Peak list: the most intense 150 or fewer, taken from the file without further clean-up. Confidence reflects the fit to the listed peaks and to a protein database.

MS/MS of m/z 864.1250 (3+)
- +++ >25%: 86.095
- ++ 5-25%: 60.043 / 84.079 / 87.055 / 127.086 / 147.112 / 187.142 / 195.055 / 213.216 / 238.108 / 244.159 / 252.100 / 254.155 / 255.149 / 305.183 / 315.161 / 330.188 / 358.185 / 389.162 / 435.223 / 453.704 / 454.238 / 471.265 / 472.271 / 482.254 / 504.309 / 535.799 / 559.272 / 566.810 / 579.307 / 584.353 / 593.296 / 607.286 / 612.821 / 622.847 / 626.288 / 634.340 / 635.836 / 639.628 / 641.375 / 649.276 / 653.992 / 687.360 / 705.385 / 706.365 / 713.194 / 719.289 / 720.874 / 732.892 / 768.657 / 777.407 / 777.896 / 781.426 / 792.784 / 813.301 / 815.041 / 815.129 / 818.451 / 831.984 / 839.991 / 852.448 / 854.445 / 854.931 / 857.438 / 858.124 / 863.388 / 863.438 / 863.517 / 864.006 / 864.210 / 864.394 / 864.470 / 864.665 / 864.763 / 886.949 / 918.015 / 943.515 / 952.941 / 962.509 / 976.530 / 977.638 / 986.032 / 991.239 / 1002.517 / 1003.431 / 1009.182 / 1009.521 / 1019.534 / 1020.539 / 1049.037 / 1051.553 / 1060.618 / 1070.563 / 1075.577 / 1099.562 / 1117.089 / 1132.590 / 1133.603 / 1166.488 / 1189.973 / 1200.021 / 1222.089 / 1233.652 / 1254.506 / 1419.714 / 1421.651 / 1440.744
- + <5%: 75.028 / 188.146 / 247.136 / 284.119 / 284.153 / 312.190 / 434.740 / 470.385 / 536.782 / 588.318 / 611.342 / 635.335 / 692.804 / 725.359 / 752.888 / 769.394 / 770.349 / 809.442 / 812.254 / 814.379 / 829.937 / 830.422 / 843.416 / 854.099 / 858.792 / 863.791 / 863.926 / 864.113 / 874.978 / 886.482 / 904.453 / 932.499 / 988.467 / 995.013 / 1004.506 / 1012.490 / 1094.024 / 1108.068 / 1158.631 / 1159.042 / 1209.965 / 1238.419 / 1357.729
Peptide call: K(+43.01)WLLGGTSALSEATISNLADTLSAK
Certainty: 85%
Could also be: (+43.01)-KWLLGGTSALSEATISNLADTLSAK (5%)
Too few site-determining ions to place the modification firmly.
Mods: carbamylation on K1
Elemental formula: C113H188N30O39
Intensity explained: 41%
Cleavages seen: 16 of 24
Measured neutral mass: 2589.353 Da
Residues whose order the peaks leave open: K1-W2, G6-S8, A9-L10, E12-A13, D20-L22, S23-A24
Peak identities for the leading candidate: 60.043: immonium S | 84.079: immonium K-NH3 | 86.095: immonium L/I | 87.055: immonium N | 147.112: y1 | 305.183: y3 | 312.190: b5-H2O^2+ | 330.188: a2 | 358.185: b2 | 389.162: SEAT internal | 434.740: b8-H2O^2+ | 435.223: b8-NH3^2+ | 454.238: b3-NH3 | 471.265: b3 | 472.271: b3 isotope | 535.799: b10^2+ | 566.810: y11^2+ | 579.307: b11^2+ | 584.353: b4 | 634.340: y6 | 635.335: b12-NH3^2+ | 635.836: b12-NH3^2+ isotope | 641.375: b5 | 687.360: y7-H2O | 705.385: y7 | 720.874: b14-H2O^2+ | 777.407: b15-H2O^2+ | 777.896: b15-NH3^2+ | 781.426: b7-H2O | 818.451: y8 | 829.937: b16^2+ | 858.124: prec-H2O^3+ | 886.482: b8 | 886.949: b17^2+ | 932.499: y9 | 943.515: b18^2+ | 995.013: y21-H2O^2+ | 1002.517: y10-NH3 | 1019.534: y10 | 1020.539: y10 isotope | 1051.553: y22-H2O^2+ | 1108.068: y23-H2O^2+ | 1117.089: y23^2+ | 1233.652: y12 | 1357.729: b13 | 1440.744: b14-H2O

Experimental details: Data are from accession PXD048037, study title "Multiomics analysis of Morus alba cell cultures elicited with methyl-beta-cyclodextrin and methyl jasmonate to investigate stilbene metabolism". The sample comes from Morus alba. Sample details: material: suspension culture cells; extract: total protein, phenol extraction, tryptic digest. The enzyme used for digestion was trypsin. Spectra were acquired by CID fragmentation; the instrument was 6550 iFunnel Q-TOF LC/MS.